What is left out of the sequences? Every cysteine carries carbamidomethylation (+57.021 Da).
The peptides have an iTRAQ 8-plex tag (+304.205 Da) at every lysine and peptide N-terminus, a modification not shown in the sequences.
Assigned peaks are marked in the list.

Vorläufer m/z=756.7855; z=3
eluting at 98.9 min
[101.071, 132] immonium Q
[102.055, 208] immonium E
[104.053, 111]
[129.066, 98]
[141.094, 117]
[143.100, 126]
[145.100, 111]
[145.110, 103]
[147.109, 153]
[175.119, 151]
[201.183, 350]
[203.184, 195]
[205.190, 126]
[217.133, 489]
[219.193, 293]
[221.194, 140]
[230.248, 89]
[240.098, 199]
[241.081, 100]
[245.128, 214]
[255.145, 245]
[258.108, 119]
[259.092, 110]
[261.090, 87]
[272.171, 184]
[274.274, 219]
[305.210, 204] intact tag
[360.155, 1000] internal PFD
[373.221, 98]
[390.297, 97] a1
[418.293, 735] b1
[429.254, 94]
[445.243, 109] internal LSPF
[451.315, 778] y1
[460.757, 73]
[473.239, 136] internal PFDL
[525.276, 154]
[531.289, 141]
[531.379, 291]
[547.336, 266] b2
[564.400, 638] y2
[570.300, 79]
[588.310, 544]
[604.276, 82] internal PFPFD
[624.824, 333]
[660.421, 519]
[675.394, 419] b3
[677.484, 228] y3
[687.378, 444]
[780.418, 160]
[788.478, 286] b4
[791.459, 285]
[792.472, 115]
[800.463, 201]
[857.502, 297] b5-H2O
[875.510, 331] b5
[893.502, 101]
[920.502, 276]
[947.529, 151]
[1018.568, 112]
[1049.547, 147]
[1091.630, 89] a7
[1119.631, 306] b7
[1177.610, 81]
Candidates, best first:
1. IEQLSPFPFDLLLK, secure
Molecular formula: C95[13C]14H174N22[15N]2O27; Error: -1.9 ppm; Cleavages seen: 9 of 13; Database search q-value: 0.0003; Source protein: 2-oxoglutarate dehydrogenase complex component E1 (OGDH, Q02218); Location: 930-943
Another precursor seems to contribute: LLEMEEQAAFLVGSATPR/3 at m/z 756.07, with y1 175.119, y2 272.171, y3 373.221, y5 531.289, b2 531.379, y6 588.310, b3 660.421, y7 687.378, b4 791.459, y8 800.463, b5 920.502, y9 947.529, y10 1018.568, b6 1049.547

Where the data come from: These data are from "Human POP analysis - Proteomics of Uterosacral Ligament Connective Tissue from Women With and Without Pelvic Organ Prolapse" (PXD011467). This sample is of Homo sapiens origin. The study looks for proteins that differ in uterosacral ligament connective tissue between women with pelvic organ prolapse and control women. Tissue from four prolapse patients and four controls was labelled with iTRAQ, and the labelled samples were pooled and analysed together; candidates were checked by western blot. The sample: material: uterosacral ligament connective tissue. The protein sample was treated with trypsin for digestion. The instrument in this experiment was Q Exactive.